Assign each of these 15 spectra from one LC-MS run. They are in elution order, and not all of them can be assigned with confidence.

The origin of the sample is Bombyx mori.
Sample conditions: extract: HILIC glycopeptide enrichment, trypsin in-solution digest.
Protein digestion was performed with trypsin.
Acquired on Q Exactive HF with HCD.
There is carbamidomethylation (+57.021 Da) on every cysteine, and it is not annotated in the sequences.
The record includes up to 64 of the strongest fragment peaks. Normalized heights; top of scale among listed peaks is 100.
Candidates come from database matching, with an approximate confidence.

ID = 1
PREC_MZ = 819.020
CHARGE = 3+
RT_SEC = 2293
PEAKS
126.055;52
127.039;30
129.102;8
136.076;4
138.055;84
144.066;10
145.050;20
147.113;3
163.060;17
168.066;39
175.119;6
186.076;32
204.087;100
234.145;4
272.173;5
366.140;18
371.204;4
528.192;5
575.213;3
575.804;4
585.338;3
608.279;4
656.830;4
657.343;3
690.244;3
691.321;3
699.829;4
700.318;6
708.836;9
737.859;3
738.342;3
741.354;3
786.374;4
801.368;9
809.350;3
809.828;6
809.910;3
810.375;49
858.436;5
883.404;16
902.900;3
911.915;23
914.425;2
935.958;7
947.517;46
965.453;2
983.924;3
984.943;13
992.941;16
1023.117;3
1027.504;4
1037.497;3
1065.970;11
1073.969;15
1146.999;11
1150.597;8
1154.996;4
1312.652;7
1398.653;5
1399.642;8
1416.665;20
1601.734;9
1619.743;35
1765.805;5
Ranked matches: {"ESLDN[Glycan:HexNAc2Hex3Fuc1]GTDTIHSK": 0.90}
Chemical formula: C97H159N19O54
Calculated mass: 2454.0280 Da
Explained intensity: 61%
Measured neutral mass: 2454.038 Da
Order taken from the database: E1-N5, G6-D8, T9-I10
Peak annotations: ox HexNAc = 204.087 | ox HexNAc fragment = 138.055 | Y1^2 = 810.375 | ox HexNAc-2H2O = 168.066 | Y1 = 1619.743 | ox HexNAc-H2O = 186.076 | Y2^2 = 911.915 | Y0 = 1416.665 | ox HexHexNAc = 366.140 | Y3^2 = 992.941 | Y1+Fuc^2 = 883.404 | Y4^2 = 1073.969 | Y2+Fuc^2 = 984.943 | ox HexNAc fragment = 144.066 | Y0^2 = 708.836 | y1-H2O = 129.102 | ox Hex2HexNAc = 528.192 | Y1+Fuc = 1765.805 | y8 = 858.436 | y3 = 371.204 | Y2^3 = 608.279 | Y5^2 = 1154.996 | y2 = 234.145 | y1 = 147.113 | y5 = 585.338

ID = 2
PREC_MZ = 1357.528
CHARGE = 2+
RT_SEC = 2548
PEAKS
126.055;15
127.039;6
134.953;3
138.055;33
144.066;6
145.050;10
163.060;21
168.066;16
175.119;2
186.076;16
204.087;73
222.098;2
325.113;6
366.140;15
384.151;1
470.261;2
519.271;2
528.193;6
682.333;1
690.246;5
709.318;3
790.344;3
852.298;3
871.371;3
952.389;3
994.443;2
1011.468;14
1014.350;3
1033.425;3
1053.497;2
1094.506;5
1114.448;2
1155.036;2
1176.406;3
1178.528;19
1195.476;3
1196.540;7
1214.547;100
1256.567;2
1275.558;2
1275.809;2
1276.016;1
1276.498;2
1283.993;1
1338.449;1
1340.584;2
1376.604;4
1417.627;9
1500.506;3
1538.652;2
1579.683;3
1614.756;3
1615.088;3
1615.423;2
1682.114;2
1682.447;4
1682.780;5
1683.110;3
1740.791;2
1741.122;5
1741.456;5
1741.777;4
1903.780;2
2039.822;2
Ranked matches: {"N[Glycan:HexNAc2Hex8]NTYACIR": 0.90}
Chemical formula: C105H172N16O64S
Calculated mass: 2713.0417 Da
Explained intensity: 62%
Measured neutral mass: 2713.041 Da
Order taken from the database: N1-T3, A5-I7
Peak annotations: Y1 = 1214.547 | ox HexNAc = 204.087 | ox HexNAc fragment = 138.055 | ox HexNAc-2H2O = 168.066 | ox HexNAc-H2O = 186.076 | ox HexHexNAc = 366.140 | Y0 = 1011.468 | Y2 = 1417.627 | ox HexNAc fragment = 144.066 | ox Hex2HexNAc = 528.193 | Y5^2 = 952.389 | Y3 = 1579.683 | Y2^2 = 709.318 | Y3^2 = 790.344 | Y4^2 = 871.371 | y1 = 175.119 | y4 = 519.271 | Y5 = 1903.780 | y5 = 682.333

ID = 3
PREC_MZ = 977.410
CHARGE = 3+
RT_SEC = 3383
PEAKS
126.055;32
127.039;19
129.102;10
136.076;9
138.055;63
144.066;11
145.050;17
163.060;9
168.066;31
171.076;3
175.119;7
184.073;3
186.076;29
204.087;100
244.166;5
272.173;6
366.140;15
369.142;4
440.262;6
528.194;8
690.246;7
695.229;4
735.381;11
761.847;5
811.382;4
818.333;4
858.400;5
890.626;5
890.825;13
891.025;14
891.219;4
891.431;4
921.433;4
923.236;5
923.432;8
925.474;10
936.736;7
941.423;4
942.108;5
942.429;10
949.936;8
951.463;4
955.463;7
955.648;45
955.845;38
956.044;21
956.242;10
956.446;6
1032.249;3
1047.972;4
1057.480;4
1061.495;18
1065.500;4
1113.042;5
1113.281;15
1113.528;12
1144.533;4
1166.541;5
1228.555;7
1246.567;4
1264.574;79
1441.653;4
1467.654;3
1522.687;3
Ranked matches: unknown
Measured neutral mass: 2929.208 Da

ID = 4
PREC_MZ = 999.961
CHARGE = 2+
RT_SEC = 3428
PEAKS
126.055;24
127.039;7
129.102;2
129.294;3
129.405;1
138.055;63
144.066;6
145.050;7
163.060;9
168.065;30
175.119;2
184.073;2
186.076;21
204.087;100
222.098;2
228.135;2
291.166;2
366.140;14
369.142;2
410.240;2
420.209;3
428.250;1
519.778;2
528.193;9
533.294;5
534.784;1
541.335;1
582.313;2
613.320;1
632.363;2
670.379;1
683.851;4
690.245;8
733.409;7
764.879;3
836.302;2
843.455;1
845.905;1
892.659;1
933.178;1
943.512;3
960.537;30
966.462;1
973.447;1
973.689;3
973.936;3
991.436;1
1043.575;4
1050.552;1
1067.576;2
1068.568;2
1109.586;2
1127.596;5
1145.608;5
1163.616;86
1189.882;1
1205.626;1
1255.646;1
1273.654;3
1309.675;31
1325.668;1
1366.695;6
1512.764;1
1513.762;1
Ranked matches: {"N[Glycan:HexNAc2Hex3Fuc1]ITVIEGSK": 0.90}
Chemical formula: C81H139N13O44
Calculated mass: 1997.9039 Da
Explained intensity: 79%
Measured neutral mass: 1997.907 Da
Order taken from the database: N1-I2, G7-K9
Peak annotations: ox HexNAc = 204.087 | Y1 = 1163.616 | ox HexNAc fragment = 138.055 | Y1+Fuc = 1309.675 | Y0 = 960.537 | ox HexNAc-2H2O = 168.065 | ox HexNAc-H2O = 186.076 | ox HexHexNAc = 366.140 | ox Hex2HexNAc = 528.193 | y7 = 733.409 | Y2 = 1366.695 | ox HexNAc fragment = 144.066 | y5 = 533.294 | Y2^2 = 683.851 | y4 = 420.209 | Y3^2 = 764.879 | b4-H2O = 410.240 | y6 = 632.363 | Y1^2 = 582.313 | y3 = 291.166 | y1-H2O = 129.102 | b2 = 228.135 | Y4^2 = 845.905 | b4 = 428.250 | b5 = 541.335 | b6 = 670.379 | Y2+Fuc M+1 = 1513.762 | Y2+Fuc = 1512.764

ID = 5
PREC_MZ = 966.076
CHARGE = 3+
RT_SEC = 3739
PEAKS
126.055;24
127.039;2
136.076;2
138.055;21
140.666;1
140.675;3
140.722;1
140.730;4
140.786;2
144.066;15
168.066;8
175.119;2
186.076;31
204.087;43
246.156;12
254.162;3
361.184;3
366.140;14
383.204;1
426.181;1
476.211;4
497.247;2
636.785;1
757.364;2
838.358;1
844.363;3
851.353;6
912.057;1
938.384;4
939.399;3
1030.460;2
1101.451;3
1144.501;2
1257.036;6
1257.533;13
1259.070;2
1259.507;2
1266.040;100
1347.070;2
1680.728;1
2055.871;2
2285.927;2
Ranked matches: {"RPENPYGSENQGTYSPYDDDAR with O-linked sugar of composition HexNAc1Hex1 (+365.132 Da) (unlocalised)": 0.90}
Measured neutral mass: 2895.206 Da
Peak annotations: Y0^2 = 1266.040 | ox HexNAc = 204.087 | ox HexNAc-H2O = 186.076 | ox HexNAc fragment = 138.055 | ox HexNAc fragment = 144.066 | ox HexHexNAc = 366.140 | y2 = 246.156 | ox HexNAc-2H2O = 168.066 | y7 = 851.353 | y4 = 476.211 | y8 = 938.384 | y3 = 361.184 | Y0^3 = 844.363 | y9 = 1101.451 | b2 = 254.162 | y1 = 175.119 | b9 = 1030.460 | b20 = 2285.927 | b4 = 497.247 | b18 = 2055.871 | Y immonium = 136.076 | b6 = 757.364 | b10 = 1144.501 | y7^2 = 426.181 | b3 = 383.204 | b15 = 1680.728 | b11^2 = 636.785 | Y1^3 = 912.057

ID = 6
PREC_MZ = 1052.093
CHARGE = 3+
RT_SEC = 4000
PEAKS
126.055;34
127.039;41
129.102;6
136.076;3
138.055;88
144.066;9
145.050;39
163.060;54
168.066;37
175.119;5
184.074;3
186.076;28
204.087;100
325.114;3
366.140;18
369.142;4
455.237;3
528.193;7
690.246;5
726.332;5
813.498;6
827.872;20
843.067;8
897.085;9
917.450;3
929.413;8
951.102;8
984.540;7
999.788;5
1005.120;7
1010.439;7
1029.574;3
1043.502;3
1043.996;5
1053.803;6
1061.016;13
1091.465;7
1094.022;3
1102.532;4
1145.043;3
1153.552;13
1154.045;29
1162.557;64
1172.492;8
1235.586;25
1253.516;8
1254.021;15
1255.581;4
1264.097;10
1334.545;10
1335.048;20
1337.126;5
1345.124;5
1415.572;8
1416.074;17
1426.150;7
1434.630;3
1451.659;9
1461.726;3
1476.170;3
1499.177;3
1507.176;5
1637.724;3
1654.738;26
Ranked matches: not identified
Measured neutral mass: 3153.257 Da

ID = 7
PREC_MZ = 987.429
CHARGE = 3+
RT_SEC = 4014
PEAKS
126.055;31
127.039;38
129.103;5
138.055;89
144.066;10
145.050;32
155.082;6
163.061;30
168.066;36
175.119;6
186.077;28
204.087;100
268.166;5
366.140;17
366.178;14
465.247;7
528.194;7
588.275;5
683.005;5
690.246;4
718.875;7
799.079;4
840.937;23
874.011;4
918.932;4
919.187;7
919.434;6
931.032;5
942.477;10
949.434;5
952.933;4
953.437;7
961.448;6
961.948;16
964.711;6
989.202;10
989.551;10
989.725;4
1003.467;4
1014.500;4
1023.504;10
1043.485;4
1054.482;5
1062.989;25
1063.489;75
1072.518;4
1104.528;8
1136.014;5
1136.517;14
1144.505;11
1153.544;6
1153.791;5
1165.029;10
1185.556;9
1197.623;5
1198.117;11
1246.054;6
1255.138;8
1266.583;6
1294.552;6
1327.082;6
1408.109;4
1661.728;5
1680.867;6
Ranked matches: {"DLHVGSSVN[Glycan:HexNAc2Hex3Fuc1]YTCQAQSR": 0.90}
Chemical formula: C118H190N28O58S
Calculated mass: 2959.2500 Da
Explained intensity: 41%
Measured neutral mass: 2959.265 Da
Order taken from the database: D1-H3, G5-Y10, T11-S16
Peak annotations: ox HexNAc = 204.087 | ox HexNAc fragment = 138.055 | ox HexNAc-2H2O = 168.066 | ox HexNAc-H2O = 186.077 | Y1^2 = 1062.989 | ox HexHexNAc = 366.140 | b3 = 366.178 | ox HexNAc fragment = 144.066 | ox Hex2HexNAc = 528.194 | b4 = 465.247 | Y0^2 = 961.448 | y1 = 175.119 | b10-H2O = 1054.482 | Y1+Fuc^2 = 1136.014 | b10 = 1072.518

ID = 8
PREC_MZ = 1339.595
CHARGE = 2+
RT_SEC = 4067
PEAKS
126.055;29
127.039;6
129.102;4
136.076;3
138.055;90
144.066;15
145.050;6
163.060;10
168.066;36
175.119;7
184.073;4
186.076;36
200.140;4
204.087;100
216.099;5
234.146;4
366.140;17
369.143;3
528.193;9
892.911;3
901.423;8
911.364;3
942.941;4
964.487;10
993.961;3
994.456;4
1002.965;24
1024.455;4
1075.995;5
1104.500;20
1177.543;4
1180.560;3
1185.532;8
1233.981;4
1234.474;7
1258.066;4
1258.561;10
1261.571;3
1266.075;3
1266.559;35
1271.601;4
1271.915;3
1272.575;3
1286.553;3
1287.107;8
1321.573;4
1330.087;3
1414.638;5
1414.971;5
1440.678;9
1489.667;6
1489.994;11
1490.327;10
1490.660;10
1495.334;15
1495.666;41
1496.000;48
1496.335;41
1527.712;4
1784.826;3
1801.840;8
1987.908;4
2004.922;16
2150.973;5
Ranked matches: {"NIEECQHLSNLTESK carrying about 876 Da of N-glycan of unsettled composition": 0.90}
Measured neutral mass: 2677.175 Da
Peak annotations: ox HexNAc = 204.087 | ox HexNAc fragment = 138.055 | ox HexNAc-2H2O = 168.066 | ox HexNAc-H2O = 186.076 | Y4^2 = 1266.559 | Y1^2 = 1002.965 | Y2^2 = 1104.500 | ox HexHexNAc = 366.140 | Y1 = 2004.922 | ox HexNAc fragment = 144.066 | ox Hex2HexNAc = 528.193 | Y0^2 = 901.423 | Y3^2 = 1185.532 | Y0 = 1801.840 | Y1+Fuc^2 = 1075.995 | Y1+Fuc = 2150.973 | b8 = 1024.455 | y1-H2O = 129.102 | Y2+Fuc^2 = 1177.543 | y2 = 234.146 | a2 = 200.140 | b11-NH3 = 1321.573 | b7 = 911.364

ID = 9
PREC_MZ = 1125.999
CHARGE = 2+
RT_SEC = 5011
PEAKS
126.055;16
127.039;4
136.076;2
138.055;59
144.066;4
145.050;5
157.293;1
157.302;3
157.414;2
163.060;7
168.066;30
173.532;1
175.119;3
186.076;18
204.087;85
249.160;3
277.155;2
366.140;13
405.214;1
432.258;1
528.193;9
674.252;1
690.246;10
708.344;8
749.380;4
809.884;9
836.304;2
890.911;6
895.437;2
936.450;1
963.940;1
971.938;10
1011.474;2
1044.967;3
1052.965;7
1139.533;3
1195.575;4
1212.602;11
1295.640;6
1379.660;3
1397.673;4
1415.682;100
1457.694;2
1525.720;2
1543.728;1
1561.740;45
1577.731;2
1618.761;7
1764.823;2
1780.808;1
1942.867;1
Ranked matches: {"YLQFDN[Glycan:HexNAc2Hex3Fuc1]GTVR": 0.90}
Chemical formula: C94H147N17O46
Calculated mass: 2249.9686 Da
Explained intensity: 83%
Measured neutral mass: 2249.983 Da
Order taken from the database: Y1-L2, F4-N6, G7-V9
Peak annotations: Y1 = 1415.682 | ox HexNAc = 204.087 | ox HexNAc fragment = 138.055 | Y1+Fuc = 1561.740 | ox HexNAc-2H2O = 168.066 | ox HexNAc-H2O = 186.076 | ox HexHexNAc = 366.140 | Y0 = 1212.602 | Y4^2 = 971.938 | ox Hex2HexNAc = 528.193 | Y2^2 = 809.884 | Y1^2 = 708.344 | Y5^2 = 1052.965 | Y2 = 1618.761 | Y3^2 = 890.911 | ox HexNAc fragment = 144.066 | a2 = 249.160 | y1 = 175.119 | Y2+Fuc = 1764.823 | Y immonium = 136.076 | b2 = 277.155 | Y4 = 1942.867 | b3 = 405.214 | Y3 = 1780.808 | y4 = 432.258 | y8 = 936.450

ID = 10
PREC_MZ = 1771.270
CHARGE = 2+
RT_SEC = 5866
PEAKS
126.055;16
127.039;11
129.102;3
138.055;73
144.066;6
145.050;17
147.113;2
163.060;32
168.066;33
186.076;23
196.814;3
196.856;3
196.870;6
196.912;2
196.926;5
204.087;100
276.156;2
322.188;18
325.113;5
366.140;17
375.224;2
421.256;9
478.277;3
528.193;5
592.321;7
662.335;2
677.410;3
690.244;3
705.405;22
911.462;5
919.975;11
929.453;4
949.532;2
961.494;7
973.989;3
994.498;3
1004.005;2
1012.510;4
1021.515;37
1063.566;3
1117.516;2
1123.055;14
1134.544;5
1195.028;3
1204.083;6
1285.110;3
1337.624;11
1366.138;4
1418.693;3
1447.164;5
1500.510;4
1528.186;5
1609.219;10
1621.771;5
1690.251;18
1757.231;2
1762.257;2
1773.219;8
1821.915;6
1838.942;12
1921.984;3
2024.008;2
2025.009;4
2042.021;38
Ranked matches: {"AIHVGNLPFNN[Glycan:HexNAc2Hex8]GTEVEK": 0.90}
Chemical formula: C145H233N25O76
Calculated mass: 3540.5136 Da
Explained intensity: 68%
Measured neutral mass: 3540.525 Da
Order taken from the database: A1-H3, P8-F9, G12-E14
Peak annotations: ox HexNAc = 204.087 | ox HexNAc fragment = 138.055 | Y1 = 2042.021 | Y1^2 = 1021.515 | ox HexNAc-2H2O = 168.066 | ox HexNAc-H2O = 186.076 | b7 = 705.405 | b3 = 322.188 | ox HexHexNAc = 366.140 | Y2^2 = 1123.055 | Y0 = 1838.942 | Y0^2 = 919.975 | b4 = 421.256 | b6 = 592.321 | ox HexNAc fragment = 144.066 | Y3^2 = 1204.083 | y10 = 1134.544 | ox Hex2HexNAc = 528.193 | Y5^2 = 1366.138 | b10 = 1063.566 | a7 = 677.410 | b5 = 478.277 | Y4^2 = 1285.110 | y13 = 1418.693 | y1-H2O = 129.102 | y3 = 375.224 | y2 = 276.156 | y10-NH3 = 1117.516 | y6 = 662.335 | b9 = 949.532 | y1 = 147.113

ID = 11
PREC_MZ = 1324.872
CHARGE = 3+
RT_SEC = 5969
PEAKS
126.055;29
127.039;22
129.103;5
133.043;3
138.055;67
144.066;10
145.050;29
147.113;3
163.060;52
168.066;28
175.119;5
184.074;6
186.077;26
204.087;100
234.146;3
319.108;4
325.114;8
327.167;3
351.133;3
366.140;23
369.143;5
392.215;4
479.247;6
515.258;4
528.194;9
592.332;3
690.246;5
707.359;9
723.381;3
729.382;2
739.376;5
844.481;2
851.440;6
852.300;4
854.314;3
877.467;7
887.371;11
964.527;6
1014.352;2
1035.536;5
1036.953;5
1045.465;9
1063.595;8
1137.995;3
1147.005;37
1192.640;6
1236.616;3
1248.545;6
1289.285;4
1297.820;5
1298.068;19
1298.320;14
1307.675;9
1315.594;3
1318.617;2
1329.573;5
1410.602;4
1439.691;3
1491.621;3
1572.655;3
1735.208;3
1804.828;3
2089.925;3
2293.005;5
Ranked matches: {"SACVCEFSNGTGIDLSSASK carrying about 1882 Da of N-glycan of unsettled composition, taking the precursor as the M+1 isotope peak": 0.90}
Measured neutral mass: 3971.594 Da
Peak annotations: ox HexNAc = 204.087 | ox HexNAc fragment = 138.055 | Y1^2 = 1147.005 | ox HexNAc-2H2O = 168.066 | ox HexNAc-H2O = 186.077 | ox HexHexNAc = 366.140 | ox HexNAc fragment = 144.066 | ox Hex2HexNAc = 528.194 | y7 = 707.359 | Y0^2 = 1045.465 | y9 = 877.467 | Y2^2 = 1248.545 | y5 = 479.247 | y11 = 1035.536 | y1-H2O = 129.103 | Y1 = 2293.005 | Y3^2 = 1329.573 | Y4^2 = 1410.602 | b3 = 319.108 | y4 = 392.215 | y2 = 234.146 | C(cam) immonium = 133.043 | y1 = 147.113 | Y5^2 = 1491.621 | y6 = 592.332 | Y0 = 2089.925 | b7 = 854.314 | y13 = 1236.616

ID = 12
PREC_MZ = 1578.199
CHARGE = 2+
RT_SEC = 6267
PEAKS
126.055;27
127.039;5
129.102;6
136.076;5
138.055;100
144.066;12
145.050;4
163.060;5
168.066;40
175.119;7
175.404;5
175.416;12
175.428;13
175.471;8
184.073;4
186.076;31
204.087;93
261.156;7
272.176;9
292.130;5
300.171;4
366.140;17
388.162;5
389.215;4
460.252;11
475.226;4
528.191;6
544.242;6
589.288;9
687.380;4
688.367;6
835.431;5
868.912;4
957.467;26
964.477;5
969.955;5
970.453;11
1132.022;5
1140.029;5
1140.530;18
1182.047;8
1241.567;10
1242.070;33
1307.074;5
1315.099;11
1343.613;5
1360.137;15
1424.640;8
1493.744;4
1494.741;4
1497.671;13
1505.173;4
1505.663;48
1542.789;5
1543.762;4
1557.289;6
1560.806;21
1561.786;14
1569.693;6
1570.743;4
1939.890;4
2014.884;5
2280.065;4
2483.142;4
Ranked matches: {"WLEDPDSNETKEFVEAQNK carrying about 876 Da of N-glycan of unsettled composition": 0.90}
Measured neutral mass: 3154.383 Da
Peak annotations: ox HexNAc fragment = 138.055 | ox HexNAc = 204.087 | ox HexNAc-2H2O = 168.066 | ox HexNAc-H2O = 186.076 | ox HexHexNAc = 366.140 | ox HexNAc fragment = 144.066 | y4 = 460.252 | Y1^2 = 1241.567 | a2 = 272.176 | y5 = 589.288 | y2 = 261.156 | y6 = 688.367 | y1-H2O = 129.102 | ox Hex2HexNAc = 528.191 | b4 = 544.242 | y8 = 964.477 | y7 = 835.431 | Y0^2 = 1140.029 | b2 = 300.171 | y3 = 389.215 | Y4^2 = 1505.173

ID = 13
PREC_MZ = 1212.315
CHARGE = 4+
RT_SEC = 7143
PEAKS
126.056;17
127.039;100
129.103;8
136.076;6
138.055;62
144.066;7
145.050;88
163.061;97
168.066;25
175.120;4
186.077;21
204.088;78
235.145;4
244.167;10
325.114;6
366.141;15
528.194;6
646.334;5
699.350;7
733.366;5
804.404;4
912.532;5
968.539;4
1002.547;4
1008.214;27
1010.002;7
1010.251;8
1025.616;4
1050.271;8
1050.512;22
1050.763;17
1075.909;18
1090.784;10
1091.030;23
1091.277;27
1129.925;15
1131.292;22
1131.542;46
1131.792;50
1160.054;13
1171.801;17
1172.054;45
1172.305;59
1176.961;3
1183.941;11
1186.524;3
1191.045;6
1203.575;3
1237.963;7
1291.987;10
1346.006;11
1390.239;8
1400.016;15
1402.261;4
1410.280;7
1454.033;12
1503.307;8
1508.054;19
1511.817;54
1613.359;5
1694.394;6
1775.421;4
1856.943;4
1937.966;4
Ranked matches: {"YVLAHDHVDRN[Glycan:HexNAc2Hex10]FTLLIQLQNGKPK": 0.90}
Chemical formula: C204H329N39O95
Calculated mass: 4845.2112 Da
Explained intensity: 35%
Measured neutral mass: 4845.231 Da
Order taken from the database: Y1-D6, H7-D9, R10-L15, Q17-K22, P23-K24
Peak annotations: ox HexNAc = 204.088 | ox HexNAc fragment = 138.055 | Y1^2 = 1511.817 | Y1^3 = 1008.214 | ox HexNAc-2H2O = 168.066 | b9 = 1050.512 | ox HexNAc-H2O = 186.077 | Y2^3 = 1075.909 | ox HexHexNAc = 366.141 | Y3^3 = 1129.925 | Y4^3 = 1183.941 | y2 = 244.167 | y1-H2O = 129.103 | b6 = 699.350 | Y5^3 = 1237.963 | ox HexNAc fragment = 144.066 | Y0^2 = 1410.280 | Y immonium = 136.076 | ox Hex2HexNAc = 528.194 | Y3^2 = 1694.394 | Y2^2 = 1613.359 | y8 = 912.532 | Y4^2 = 1775.421 | y9 = 1025.616 | a2 = 235.145

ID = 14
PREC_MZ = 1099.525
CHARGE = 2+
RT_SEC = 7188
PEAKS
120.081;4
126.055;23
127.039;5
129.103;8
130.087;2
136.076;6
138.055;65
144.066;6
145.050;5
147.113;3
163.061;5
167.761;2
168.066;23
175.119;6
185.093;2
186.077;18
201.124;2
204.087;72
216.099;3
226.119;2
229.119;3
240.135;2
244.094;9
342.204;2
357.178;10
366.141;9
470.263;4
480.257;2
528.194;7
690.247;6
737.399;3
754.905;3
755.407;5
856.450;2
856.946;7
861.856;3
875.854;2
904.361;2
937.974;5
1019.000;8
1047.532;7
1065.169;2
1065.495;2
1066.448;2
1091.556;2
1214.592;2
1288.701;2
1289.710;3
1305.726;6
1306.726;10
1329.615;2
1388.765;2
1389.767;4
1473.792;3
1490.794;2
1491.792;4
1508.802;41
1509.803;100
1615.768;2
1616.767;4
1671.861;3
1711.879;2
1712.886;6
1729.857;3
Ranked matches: {"VELLN[Glycan:HexNAc2Hex3]GTVTGFR": 0.90}
Chemical formula: C92H152N18O43
Calculated mass: 2197.0261 Da
Explained intensity: 49%
Measured neutral mass: 2197.035 Da
Order taken from the database: V1-E2, L4-N5, G6-V8, T9-F11
Peak annotations: ox HexNAc = 204.087 | ox HexNAc fragment = 138.055 | Y1 = 1508.802 | ox HexNAc-2H2O = 168.066 | ox HexNAc-H2O = 186.077 | ox HexHexNAc = 366.141 | ox Hex2HexNAc = 528.194 | ox HexNAc fragment = 144.066 | y1 = 175.119 | Y0 = 1305.726 | F immonium = 120.081 | internal ELLN = 470.263 | b2 = 229.119 | y7 = 737.399 | Y1^2 = 754.905 | a2 = 201.124 | y4 = 480.257 | Y2^2 = 856.450 | Y2 = 1711.879 | b3 = 342.204

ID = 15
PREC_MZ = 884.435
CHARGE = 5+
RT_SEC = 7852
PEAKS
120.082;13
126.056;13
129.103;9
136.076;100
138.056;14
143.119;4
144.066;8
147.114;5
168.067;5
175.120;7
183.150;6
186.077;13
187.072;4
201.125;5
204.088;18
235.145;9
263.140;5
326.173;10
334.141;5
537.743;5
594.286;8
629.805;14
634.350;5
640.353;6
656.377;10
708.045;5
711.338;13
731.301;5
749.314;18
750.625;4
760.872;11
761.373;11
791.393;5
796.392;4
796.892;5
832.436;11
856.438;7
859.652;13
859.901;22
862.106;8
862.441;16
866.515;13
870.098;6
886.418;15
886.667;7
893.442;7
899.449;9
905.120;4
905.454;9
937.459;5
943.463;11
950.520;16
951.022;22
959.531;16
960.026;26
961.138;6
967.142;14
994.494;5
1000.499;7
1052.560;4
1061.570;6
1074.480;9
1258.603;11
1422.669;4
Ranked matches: no peptide assigned
Measured neutral mass: 4417.139 Da